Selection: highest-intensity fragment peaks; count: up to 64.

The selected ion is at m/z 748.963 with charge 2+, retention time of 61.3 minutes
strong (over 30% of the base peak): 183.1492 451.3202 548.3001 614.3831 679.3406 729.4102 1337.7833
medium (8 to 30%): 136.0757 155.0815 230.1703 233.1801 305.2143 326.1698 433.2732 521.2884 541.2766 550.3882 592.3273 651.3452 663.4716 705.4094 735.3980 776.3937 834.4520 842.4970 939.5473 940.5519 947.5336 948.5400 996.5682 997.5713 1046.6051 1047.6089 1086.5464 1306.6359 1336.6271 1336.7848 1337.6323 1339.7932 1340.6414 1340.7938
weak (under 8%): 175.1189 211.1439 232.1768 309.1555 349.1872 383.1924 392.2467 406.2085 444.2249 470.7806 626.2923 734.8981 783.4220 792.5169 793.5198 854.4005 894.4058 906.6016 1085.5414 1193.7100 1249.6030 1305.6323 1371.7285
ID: (+304.21)-SEALELVK(+304.21) (prob. 0.99)
Mods: a TMTpro tag on the N-terminus and a TMTpro tag on K8 | Calculated monoisotopic mass: 1495.9107 Da | Share of listed intensity explained: 19% | Backbone bonds with an ion: 7 of 7 | From protein: Gamma-enolase (Eno2, P17183) | Position in protein: 221-228 | Organism: Mus musculus | Specificity: one end was not made by the enzyme | Residues whose order the peaks leave open: none
Fragment matches: {"tag ion": 305.2143, "b1": 392.2467, "y1": 451.3202, "b2": 521.2884, "y2": 550.3882, "b3": 592.3273, "y3": 663.4716, "b4": 705.4094, "y4": 792.5169, "y4 M+1": 793.5198, "b5": 834.4520, "b6": 947.5336, "b7": 1046.6051}

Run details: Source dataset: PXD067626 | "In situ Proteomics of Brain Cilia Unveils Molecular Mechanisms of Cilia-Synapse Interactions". The sample derives from Mus musculus. The sample: extract: streptavidin-enriched biotinylated proteins; fraction: fraction 5. Proteins were subjected to digestion with trypsin. Peptides were fragmented with HCD.